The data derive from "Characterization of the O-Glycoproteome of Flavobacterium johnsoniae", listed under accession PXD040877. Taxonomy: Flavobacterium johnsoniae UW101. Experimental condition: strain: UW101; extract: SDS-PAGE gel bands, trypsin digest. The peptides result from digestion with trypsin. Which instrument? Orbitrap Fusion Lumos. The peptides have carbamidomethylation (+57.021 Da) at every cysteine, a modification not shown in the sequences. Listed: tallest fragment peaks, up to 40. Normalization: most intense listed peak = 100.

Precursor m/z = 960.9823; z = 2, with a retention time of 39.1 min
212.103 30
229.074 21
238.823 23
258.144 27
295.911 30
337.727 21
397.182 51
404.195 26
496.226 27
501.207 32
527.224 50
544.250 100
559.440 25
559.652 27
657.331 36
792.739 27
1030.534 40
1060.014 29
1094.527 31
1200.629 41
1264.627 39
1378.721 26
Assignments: y9 at 1094.527; y11 at 1264.627; b2 at 212.103; b4 at 397.182; b5 at 544.250; b6 at 657.331; y9-CH4SO at 1030.534; y11-CH4SO at 1200.629; b5-NH3 at 527.224
ID: (+26.02)-QGANFLAVCGQVKDM(+15.99)LK
Probability: 40%
Alternative assignments: anything else, 60%
Neutral mass: 1919.950 Da